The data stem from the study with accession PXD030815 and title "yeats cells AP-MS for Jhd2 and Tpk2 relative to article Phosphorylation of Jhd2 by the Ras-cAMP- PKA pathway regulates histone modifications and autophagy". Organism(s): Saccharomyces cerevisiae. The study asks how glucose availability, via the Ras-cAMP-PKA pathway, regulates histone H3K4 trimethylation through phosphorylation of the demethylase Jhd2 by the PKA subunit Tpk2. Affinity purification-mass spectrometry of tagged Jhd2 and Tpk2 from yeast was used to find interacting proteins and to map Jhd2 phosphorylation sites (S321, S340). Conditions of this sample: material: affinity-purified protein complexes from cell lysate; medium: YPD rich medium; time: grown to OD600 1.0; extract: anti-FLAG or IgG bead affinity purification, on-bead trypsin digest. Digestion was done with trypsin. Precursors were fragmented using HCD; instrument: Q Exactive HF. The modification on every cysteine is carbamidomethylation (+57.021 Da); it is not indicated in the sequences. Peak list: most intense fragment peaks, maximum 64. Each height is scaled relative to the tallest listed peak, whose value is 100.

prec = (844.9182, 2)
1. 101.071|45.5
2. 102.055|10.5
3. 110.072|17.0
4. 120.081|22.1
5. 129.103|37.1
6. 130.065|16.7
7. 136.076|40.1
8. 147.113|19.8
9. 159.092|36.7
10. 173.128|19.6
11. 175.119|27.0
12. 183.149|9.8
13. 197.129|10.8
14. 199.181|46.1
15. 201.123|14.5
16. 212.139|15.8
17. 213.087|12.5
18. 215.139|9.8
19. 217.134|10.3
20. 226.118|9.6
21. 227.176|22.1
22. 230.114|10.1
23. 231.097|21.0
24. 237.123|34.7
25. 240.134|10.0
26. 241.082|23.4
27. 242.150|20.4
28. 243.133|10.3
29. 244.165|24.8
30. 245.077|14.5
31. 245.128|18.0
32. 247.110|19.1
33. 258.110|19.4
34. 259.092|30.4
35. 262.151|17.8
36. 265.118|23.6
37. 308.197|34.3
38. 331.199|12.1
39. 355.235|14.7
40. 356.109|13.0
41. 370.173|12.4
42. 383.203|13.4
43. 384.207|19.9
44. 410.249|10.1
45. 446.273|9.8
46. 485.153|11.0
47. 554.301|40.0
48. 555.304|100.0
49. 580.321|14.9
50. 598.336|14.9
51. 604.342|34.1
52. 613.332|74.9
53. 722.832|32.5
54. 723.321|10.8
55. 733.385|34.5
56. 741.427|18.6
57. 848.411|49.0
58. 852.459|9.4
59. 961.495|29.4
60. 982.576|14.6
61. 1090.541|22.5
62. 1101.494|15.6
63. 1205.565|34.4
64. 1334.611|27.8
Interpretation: LLQEDELDEGTALSR
P(correct): 0.99
Elemental formula: C70H117N19O29; Monoisotopic mass: 1687.8265 Da; Precursor mass error: -2.7 ppm; Share of listed intensity explained: 34%; Protein match: DNA-directed RNA polymerases I, II, and III subunit RPABC5 (RPB10, P22139); Location: 24-38; Taxon: Saccharomyces cerevisiae; Neutral mass: 1687.822 Da
Peak labels:
101.07  imm Q
102.06  imm E
175.12  y1
199.18  a2
227.18  b2
230.11  int GTA
245.13  y2-NH3
262.15  y2
355.24  b3
446.27  y4
604.34  y6
722.83  y13-H2O++
723.32  y13-NH3++
733.39  y7
848.41  y8
961.50  y9
1090.54  y10
1205.57  y11
1334.61  y12